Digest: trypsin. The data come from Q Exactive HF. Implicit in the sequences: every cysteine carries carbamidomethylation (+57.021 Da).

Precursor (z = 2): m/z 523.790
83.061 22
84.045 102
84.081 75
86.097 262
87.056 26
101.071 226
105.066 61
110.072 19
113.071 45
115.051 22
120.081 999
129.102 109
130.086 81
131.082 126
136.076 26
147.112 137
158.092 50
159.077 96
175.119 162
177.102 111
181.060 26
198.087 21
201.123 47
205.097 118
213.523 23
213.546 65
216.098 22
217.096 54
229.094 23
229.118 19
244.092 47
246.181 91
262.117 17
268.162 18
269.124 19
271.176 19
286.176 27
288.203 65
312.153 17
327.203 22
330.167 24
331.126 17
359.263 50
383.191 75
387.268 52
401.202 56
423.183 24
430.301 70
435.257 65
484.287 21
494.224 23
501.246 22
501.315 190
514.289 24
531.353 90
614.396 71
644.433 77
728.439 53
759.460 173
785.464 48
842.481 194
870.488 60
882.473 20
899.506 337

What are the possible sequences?
FGGGNINVLR, probability 0.99

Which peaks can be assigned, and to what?
86.097 is imm(L/I), 87.056 is imm(N), 115.051 is GG internal, 120.081 is imm(F), 158.092 is y1-NH3+, 175.119 is y1+, 177.102 is a2+, 205.097 is b2+, 229.094 is GGN internal, 262.117 is b3+, 271.176 is y2-NH3+, 288.203 is y2+, 327.203 is INV internal, 387.268 is y3+, 484.287 is y4-NH3+, 501.315 is y4+, 614.396 is y5+, 728.439 is y6+, 785.464 is y7+, 842.481 is y8+, 882.473 is y9-NH3+, 899.506 is y9+
Likely interfering peptide: ASQDLTALVK, charge 2, m/z 523.30; its peaks: 147.112 is y1+, 159.077 is b2+, 246.181 is y2+, 359.263 is y3+, 430.301 is y4+, 531.353 is y5+, 644.433 is y6+, 759.460 is y7+